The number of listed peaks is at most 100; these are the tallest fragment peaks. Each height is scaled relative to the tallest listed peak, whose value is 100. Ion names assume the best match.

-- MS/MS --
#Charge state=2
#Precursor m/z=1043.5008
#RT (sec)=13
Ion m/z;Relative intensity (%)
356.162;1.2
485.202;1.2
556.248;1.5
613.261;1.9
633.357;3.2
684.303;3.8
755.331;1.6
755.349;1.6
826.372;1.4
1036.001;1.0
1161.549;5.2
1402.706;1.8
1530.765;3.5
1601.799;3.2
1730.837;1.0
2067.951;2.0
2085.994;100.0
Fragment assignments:
633.357  y(6)
1161.549  y(10)
1402.706  y(13) +AAV
1530.765  y(15) +GA
1601.799  y(16) +A
1730.837  y(17) +E
356.162  b(3) +[-17.0265]-QMI
485.202  b(4) +E
556.248  b(5) +A
613.261  b(6) +G
684.303  b(7) +A
755.331  b(8) +A
826.372  b(9) +A
2085.994  p
Proposed peptide: [-17.0265]-QMIEAGAAAVHFEDQLSSAK (90%)
Mods: cyclisation to pyroglutamate on the N-terminus; Backbone bonds with an ion: 9 of 19; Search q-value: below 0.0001

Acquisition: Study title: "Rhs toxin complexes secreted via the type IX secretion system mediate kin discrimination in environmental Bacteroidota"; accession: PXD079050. Sample organism: Chryseobacterium nematophagum. The sample: material: culture supernatant (secreted proteins); time: overnight culture; extract: TCA precipitation. Digestion protease: trypsin. Acquisition instrument: timsTOF HT.